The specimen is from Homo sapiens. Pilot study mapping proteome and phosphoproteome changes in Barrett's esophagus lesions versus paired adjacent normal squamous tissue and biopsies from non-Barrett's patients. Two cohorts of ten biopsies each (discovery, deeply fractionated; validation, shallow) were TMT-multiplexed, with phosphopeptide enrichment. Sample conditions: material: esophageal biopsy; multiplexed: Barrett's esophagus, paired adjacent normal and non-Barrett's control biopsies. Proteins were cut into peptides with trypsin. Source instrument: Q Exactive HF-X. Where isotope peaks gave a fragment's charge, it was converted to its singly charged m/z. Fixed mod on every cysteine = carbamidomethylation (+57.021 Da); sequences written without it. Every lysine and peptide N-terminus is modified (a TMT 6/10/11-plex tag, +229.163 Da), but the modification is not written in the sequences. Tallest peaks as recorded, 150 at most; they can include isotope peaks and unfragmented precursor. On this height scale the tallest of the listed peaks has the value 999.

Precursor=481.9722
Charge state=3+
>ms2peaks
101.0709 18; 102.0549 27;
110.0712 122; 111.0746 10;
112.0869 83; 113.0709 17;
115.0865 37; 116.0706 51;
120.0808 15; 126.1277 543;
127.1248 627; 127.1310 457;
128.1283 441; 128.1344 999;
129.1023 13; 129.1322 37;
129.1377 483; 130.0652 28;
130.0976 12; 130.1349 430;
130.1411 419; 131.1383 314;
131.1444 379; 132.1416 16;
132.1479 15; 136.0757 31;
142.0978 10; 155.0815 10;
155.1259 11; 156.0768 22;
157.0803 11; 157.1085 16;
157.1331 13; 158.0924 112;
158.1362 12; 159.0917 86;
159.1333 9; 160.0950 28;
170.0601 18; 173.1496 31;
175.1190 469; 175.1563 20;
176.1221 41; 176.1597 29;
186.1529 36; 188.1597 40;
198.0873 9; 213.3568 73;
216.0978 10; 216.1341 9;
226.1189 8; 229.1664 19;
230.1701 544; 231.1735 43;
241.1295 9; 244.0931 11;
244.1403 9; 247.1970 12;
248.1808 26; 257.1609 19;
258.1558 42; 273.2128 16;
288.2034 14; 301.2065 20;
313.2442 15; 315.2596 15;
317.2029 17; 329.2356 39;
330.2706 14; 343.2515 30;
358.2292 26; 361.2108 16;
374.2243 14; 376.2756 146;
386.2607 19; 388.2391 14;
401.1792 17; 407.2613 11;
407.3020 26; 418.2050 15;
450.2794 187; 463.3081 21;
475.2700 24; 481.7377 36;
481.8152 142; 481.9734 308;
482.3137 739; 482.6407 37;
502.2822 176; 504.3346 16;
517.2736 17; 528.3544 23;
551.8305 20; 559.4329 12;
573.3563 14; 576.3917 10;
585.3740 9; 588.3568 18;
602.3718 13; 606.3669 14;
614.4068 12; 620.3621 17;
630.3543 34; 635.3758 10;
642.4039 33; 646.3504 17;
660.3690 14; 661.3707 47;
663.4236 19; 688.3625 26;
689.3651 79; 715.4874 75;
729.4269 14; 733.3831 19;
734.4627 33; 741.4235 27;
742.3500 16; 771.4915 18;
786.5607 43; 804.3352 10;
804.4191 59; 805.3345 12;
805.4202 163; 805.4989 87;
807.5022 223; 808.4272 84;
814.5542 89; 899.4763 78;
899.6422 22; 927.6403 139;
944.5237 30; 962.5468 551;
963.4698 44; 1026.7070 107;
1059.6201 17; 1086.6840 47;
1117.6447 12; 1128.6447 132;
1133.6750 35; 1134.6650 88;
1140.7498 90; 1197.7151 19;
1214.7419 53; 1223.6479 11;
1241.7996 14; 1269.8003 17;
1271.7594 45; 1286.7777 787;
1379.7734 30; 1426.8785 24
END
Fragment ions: y1 +R 175.12, y3 +NE 418.21, y4 +V 517.27, y5 +L 630.35, y6 +V 729.43, y7 +K 1086.68, b1 +Q 358.23, b2 +K 715.49, b3 +V 814.55, b4 +L 927.64, b5 +V 1026.71, b6 +N 1140.75, b7 +E 1269.80, y1-H2O 157.11, y1-NH3 158.09, y3-NH3 401.18, a3 786.56, a4 899.64, a7 1241.80, p^3 481.97, imm(Q) 101.07, imm(E) 102.05, imm(R-NH3) 112.09, tag ion 230.17, reporter 126.13, reporter 127.12, reporter 127.13, reporter 128.13, reporter 128.13, reporter 129.13, reporter 129.14, reporter 130.13, reporter 130.14, reporter 131.14, reporter 131.14, reporter 13C 132.14, reporter 13C 132.15, y1 13C 176.12, tag ion 13C 231.17
Peptide candidates:
  QKVLVNER [99%]
Calculated mass: 1442.8975 Da | Precursor error: -1.9 ppm | Share of listed intensity explained: 56% | Bonds covered: 7 of 7 | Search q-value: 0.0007 | Protein match: Haptoglobin-related protein (HPR, P00739) | Protein's organism: Homo sapiens